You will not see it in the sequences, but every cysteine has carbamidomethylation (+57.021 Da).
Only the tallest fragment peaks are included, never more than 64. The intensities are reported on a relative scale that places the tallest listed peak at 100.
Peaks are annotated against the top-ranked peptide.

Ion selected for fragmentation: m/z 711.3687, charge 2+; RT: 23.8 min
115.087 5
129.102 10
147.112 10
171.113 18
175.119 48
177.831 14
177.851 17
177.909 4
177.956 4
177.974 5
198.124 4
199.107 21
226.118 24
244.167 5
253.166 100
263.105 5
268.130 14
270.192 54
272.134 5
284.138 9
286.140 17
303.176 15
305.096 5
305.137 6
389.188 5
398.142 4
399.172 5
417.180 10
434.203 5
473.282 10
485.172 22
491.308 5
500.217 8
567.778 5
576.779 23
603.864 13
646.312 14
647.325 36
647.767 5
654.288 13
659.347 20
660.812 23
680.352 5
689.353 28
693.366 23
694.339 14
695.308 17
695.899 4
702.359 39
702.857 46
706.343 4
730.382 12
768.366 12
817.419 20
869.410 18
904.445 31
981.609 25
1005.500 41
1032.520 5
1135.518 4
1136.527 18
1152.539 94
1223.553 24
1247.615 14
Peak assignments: 175.12 (y1), 253.17 (b2-NH3), 270.19 (b2), 272.13 (y2-NH3), 284.14 (internal-PW), 567.78 (y10-H2O^2), 576.78 (y10^2), 646.31 (y11-NH3^2), 702.36 (precursor-H2O^2), 702.86 (precursor-NH3^2), 768.37 (y7), 869.41 (y8), 1032.52 (b9), 1135.52 (y10-NH3), 1152.54 (y10), 1247.62 (b11)
Best match: LRPWTGYSATNR
Estimated confidence: 90%
Runners-up: n/a
Formula: C63H96N20O18; Calculated mass: 1420.7211 Da; Error: +1.2 ppm; Explained intensity: 43%; Bond coverage: 5 of 11; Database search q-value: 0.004; Organism: Psylliodes chrysocephalus; Order taken from the database: L1-R2, P3-W4, G6-A9, T10-N11

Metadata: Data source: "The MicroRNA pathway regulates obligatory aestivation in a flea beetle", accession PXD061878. The biological material was derived from Psylliodes chrysocephalus. Sample conditions: material: whole body, adult females (pool of 4). Digest: trypsin. MS2 spectra: HCD, acquired on Q Exactive.